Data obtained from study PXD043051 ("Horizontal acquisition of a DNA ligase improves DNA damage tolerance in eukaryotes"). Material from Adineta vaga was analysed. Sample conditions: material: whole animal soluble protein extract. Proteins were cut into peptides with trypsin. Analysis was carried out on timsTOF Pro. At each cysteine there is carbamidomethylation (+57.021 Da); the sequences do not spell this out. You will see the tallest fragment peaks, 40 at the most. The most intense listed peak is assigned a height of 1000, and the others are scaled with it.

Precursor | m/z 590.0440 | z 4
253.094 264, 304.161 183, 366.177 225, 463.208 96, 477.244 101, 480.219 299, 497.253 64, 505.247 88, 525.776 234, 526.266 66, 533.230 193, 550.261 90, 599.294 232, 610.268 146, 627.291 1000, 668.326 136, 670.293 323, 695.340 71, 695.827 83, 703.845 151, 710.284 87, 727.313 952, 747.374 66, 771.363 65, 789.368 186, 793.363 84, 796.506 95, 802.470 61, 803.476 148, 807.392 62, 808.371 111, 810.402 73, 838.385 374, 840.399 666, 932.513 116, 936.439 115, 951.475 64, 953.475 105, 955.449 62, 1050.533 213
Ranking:
1. DHLNFPNLAGNNPLIGHNDER (near certain)
PTMs: none; Molecular formula: C101H153N33O33; Intensity explained: 79%; Cleavages seen: 14 of 20; Measured neutral mass: 2356.147 Da; Residues the ladder does not order: D1-H2, P6-N7, G10-N12, N18-D19, E20-R21
Assignments: 627.291 = b(5), 727.313 = y(6), 840.399 = y(7), 838.385 = b(7), 670.293 = y(5), 480.219 = b(4), 253.094 = b(2), 525.776 = y(9) 2+, 599.294 = a(5), 366.177 = b(3), 1050.533 = y(9), 533.230 = y(4), 304.161 = y(2), 703.845 = y(13) 2+, 610.268 = b(5)-NH3, 668.326 = y(12) 2+, 936.439 = y(8)-NH3, 953.475 = y(8), 477.244 = y(8) 2+, 710.284 = y(6)-NH3, 695.340 = y(13)-NH3 2+, 951.475 = b(8)